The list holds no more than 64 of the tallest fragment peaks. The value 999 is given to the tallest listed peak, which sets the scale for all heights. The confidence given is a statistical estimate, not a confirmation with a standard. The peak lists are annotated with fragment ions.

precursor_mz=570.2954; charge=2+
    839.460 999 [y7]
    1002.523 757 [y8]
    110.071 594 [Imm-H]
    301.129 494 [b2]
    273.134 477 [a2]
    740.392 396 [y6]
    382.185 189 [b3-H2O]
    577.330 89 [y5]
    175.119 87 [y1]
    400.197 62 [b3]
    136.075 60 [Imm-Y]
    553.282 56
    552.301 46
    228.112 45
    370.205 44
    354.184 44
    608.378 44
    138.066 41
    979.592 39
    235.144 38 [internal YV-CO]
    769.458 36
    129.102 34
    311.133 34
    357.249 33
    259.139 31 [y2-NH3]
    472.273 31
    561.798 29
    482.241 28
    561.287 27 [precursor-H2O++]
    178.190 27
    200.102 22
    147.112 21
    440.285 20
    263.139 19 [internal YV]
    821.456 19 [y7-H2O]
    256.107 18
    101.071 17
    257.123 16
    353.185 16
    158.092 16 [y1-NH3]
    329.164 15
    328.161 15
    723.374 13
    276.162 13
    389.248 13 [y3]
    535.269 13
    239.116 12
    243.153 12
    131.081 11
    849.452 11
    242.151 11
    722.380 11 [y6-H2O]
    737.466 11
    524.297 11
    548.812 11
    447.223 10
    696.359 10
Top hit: HYVYSTLTR
P(correct): 99%
PTMs: none | Intensity explained: 83% | Bonds covered: 6 of 8 | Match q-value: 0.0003 | Observed mass: 1138.576 Da

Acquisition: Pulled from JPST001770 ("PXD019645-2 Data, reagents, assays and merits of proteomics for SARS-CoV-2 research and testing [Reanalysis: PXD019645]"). Digested with trypsin. Spectra were acquired on Orbitrap Fusion Lumos.